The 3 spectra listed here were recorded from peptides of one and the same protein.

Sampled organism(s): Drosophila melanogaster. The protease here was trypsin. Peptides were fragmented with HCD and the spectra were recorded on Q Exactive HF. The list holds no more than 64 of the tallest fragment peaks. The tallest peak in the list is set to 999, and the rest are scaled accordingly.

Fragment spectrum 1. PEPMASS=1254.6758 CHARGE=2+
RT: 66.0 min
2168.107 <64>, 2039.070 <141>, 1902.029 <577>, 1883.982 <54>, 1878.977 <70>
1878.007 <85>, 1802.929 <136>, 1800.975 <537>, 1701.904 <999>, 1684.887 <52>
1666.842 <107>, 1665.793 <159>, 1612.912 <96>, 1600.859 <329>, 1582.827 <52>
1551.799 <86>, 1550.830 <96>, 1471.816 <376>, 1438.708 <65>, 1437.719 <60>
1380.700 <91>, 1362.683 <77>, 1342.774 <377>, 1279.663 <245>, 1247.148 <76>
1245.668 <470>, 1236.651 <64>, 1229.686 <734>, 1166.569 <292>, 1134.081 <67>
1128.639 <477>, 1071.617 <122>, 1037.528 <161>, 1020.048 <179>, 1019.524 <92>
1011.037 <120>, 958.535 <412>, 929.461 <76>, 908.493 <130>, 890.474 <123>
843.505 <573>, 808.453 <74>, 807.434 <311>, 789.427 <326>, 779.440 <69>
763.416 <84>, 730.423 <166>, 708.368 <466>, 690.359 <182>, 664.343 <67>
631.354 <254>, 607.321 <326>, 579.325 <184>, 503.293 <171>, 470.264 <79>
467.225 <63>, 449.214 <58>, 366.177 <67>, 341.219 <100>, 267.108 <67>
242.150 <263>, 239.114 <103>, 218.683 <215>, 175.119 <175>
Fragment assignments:
  1701.904 y15
  1229.686 y11
  1902.029 y17
  843.505 y7
  1800.975 y16
  1128.639 y10
  1245.668 p-H2O^2+
  708.368 b6
  958.535 y8
  1342.774 y12
  1471.816 y13
  1600.859 y14
  607.321 b5
  789.427 b7-H2O
  807.434 b7
  1166.569 b10
  242.150 b2
  631.354 y5
  1279.663 b11
  579.325 a5
  690.359 b6-H2O
  1020.048 y18^2+
  175.119 y1
  503.293 y4
  730.423 y6
  1037.528 b9
  2039.070 y18
  908.493 b8
  890.474 b8-H2O
  1071.617 y9
  1011.037 y18-H2O^2+
  239.114 internal HT
  341.219 b3
  1019.524 b9-H2O
  1380.700 b12
  1878.007 b17
  470.264 b4
  1362.683 b12-H2O
  779.440 a7
  366.177 internal VEH
  267.108 internal EH
  2168.107 y19
  467.225 internal VEHT
  1437.719 b13
  1684.887 y15-NH3
Candidate sequences:
- LQVEHTVTEEITGIDLVQSQIR [near certain, 99%]

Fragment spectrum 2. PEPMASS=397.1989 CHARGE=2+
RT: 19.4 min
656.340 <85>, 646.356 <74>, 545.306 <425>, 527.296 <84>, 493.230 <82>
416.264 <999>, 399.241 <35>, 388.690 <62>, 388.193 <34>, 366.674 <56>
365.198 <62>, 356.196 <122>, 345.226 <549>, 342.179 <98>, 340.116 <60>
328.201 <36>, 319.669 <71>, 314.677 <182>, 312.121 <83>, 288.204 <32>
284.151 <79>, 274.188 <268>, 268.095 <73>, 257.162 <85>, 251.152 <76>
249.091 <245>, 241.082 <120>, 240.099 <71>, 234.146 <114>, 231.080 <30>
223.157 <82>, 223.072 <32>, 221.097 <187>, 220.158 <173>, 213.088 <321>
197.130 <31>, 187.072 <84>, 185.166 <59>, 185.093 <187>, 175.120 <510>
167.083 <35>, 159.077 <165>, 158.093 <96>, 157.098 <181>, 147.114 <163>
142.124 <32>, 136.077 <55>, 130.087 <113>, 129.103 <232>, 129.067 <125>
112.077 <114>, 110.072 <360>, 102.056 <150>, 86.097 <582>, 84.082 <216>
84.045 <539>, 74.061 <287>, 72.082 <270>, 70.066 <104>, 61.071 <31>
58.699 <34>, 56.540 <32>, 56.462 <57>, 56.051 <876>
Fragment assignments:
  416.264 y4
  345.226 y3
  84.045 Imm-E-H2O
  175.120 y1
  545.306 y5
  74.061 Imm-T
  72.082 Imm-V
  274.188 y2
  249.091 b2
  221.097 a2
  185.093 b2-CH4SO
  314.677 y6-H2O^2+
  102.056 Imm-E
  158.093 y1-NH3
  257.162 y2-NH3
  527.296 y5-H2O
  646.356 y6
  365.198 p-CH4SO^2+
  388.690 p-NH3^2+
  328.201 y3-NH3
  399.241 y4-NH3
  388.193 p-H2O^2+
  231.080 b2-H2O
Candidate sequences:
- M(ox)TEAAVR [near certain, 99%]

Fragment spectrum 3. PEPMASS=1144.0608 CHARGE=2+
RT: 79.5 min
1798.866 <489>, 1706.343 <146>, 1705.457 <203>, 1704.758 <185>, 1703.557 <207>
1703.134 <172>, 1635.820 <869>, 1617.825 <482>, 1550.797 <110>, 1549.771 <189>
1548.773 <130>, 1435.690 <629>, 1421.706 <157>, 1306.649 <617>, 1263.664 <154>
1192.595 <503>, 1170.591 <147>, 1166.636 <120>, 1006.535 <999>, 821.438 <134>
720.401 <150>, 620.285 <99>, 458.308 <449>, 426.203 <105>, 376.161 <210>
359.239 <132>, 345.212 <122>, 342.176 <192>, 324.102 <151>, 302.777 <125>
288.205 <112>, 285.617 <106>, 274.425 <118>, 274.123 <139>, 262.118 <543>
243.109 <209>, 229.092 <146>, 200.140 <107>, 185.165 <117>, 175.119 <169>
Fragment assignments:
  1006.535 y10
  1635.820 y15
  1435.690 y13
  1306.649 y12
  262.118 b2
  1192.595 y11
  1798.866 y16
  458.308 y4
  376.161 b3
  342.176 internal NNL
  1549.771 y14 isotope
  175.119 y1
  720.401 y6
  229.092 internal NN
  821.438 y7
  359.239 y3
  1548.773 y14
  288.205 y2
Candidate sequences:
- FNNLYSLENWGGATFDVALR [near certain, 99%]

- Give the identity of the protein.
  Pyruvate carboxylase (Pcb, Q0E9E2).

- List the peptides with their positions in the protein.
  MTEAAVR (293-299), LQVEHTVTEEITGIDLVQSQIR (331-352), FNNLYSLENWGGATFDVALR (617-636).

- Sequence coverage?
  In residues: 49 of 1197, or 4%.